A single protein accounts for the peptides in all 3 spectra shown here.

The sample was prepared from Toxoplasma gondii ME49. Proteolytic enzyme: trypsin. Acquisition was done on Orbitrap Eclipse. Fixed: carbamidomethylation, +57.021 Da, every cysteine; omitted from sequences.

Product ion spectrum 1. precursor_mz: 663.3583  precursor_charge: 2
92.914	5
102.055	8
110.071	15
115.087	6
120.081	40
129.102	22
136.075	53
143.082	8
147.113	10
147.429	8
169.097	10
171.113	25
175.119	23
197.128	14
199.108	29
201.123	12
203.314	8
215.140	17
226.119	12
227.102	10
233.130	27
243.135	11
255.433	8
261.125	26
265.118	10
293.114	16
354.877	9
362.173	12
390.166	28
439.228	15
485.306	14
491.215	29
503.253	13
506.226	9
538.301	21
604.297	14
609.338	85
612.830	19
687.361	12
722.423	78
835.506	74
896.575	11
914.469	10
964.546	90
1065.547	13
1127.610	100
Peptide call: TPYELLAVYTR
Reliability: almost certain
Peak identities:
m/z 102.055: E immonium
m/z 136.075: Y immonium
m/z 171.113: a2
m/z 175.119: y1
m/z 199.108: b2
m/z 215.140: int(EL-CO)
m/z 233.130: int(PY-CO)
m/z 243.135: int(EL)
m/z 261.125: int(PY)
m/z 265.118: int(YT)
m/z 293.114: int(YE)
m/z 362.173: b3
m/z 390.166: int(PYE)
m/z 439.228: y3
m/z 491.215: b4
m/z 503.253: int(PYEL)
m/z 538.301: y4
m/z 604.297: b5
m/z 609.338: y5
m/z 612.830: y10++
m/z 722.423: y6
m/z 835.506: y7
m/z 964.546: y8
m/z 1127.610: y9

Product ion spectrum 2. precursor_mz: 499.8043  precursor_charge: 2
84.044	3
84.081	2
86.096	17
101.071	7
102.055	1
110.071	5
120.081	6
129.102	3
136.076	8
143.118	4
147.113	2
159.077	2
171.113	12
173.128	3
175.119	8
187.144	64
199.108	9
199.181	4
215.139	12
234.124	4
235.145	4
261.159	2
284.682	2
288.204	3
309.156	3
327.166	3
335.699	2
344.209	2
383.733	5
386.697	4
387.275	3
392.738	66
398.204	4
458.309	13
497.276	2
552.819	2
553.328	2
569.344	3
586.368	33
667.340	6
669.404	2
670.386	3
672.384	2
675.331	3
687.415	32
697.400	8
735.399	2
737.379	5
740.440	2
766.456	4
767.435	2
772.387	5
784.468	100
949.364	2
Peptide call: TLPTQAVLR
Reliability: almost certain
Peak identities:
m/z 84.044: Q-NH3 immonium
m/z 86.096: L/I immonium
m/z 101.071: Q immonium
m/z 143.118: int(AV-CO)
m/z 171.113: int(AV)
m/z 175.119: y1
m/z 187.144: a2
m/z 199.108: int(PT)
m/z 215.139: b2
m/z 288.204: y2
m/z 309.156: int(PTQ-H2O)
m/z 327.166: int(PTQ)
m/z 335.699: y6-NH3++
m/z 344.209: y6++
m/z 383.733: y7-H2O++
m/z 387.275: y3
m/z 392.738: y7++
m/z 398.204: int(PTQA)
m/z 458.309: y4
m/z 497.276: int(PTQAV)
m/z 569.344: y5-NH3
m/z 586.368: y5
m/z 669.404: y6-H2O
m/z 670.386: y6-NH3
m/z 687.415: y6
m/z 766.456: y7-H2O
m/z 767.435: y7-NH3
m/z 784.468: y7

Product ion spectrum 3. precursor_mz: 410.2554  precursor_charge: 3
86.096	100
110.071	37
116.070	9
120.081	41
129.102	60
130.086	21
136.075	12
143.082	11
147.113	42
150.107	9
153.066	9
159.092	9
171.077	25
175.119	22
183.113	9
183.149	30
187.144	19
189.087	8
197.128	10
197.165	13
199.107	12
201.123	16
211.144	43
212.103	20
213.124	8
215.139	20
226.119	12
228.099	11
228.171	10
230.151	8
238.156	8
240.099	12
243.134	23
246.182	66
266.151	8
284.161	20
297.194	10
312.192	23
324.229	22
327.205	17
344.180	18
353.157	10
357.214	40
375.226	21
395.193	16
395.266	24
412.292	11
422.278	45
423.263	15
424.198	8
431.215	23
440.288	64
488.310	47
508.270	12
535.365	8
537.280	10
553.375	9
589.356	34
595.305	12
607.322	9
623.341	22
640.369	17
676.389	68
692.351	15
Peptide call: KTPLLSTLEVK
Reliability: almost certain
Peak identities:
m/z 86.096: L/I immonium
m/z 129.102: y1-H2O
m/z 130.086: y1-NH3
m/z 147.113: y1
m/z 171.077: int(ST-H2O)
m/z 183.113: int(LS-H2O)
m/z 183.149: int(PL-CO)
m/z 187.144: int(TL-CO)
m/z 189.087: int(ST)
m/z 197.128: int(TL-H2O)
m/z 199.107: int(TP)
m/z 201.123: int(LS)
m/z 211.144: int(PL)
m/z 213.124: b2-NH3
m/z 215.139: int(TL)
m/z 228.171: y2-H2O
m/z 230.151: b2
m/z 243.134: int(LE)
m/z 246.182: y2
m/z 312.192: b6-NH3++
m/z 324.229: int(PLL)
m/z 327.205: b3
m/z 344.180: int(TLE)
m/z 357.214: y3-H2O
m/z 375.226: y3
m/z 412.292: a4
m/z 422.278: b4-H2O
m/z 423.263: b4-NH3
m/z 431.215: int(STLE)
m/z 440.288: b4
m/z 488.310: y4
m/z 535.365: b5-H2O
m/z 553.375: b5
m/z 589.356: y5
m/z 676.389: y6
Apparently also in the isolation window: ASGHALPSFWR [z=3] - y1 175.119, b4 353.157, b5 424.198, y3 508.270, b6 537.280, y4 595.305, y5 692.351

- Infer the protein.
  Uncharacterized protein (TGME49_224000, S8GEQ4).

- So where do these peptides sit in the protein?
  TPYELLAVYTR (224-234), TLPTQAVLR (275-283), KTPLLSTLEVK (403-413).

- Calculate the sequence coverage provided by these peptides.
  31 of 740 amino acid residues (4%).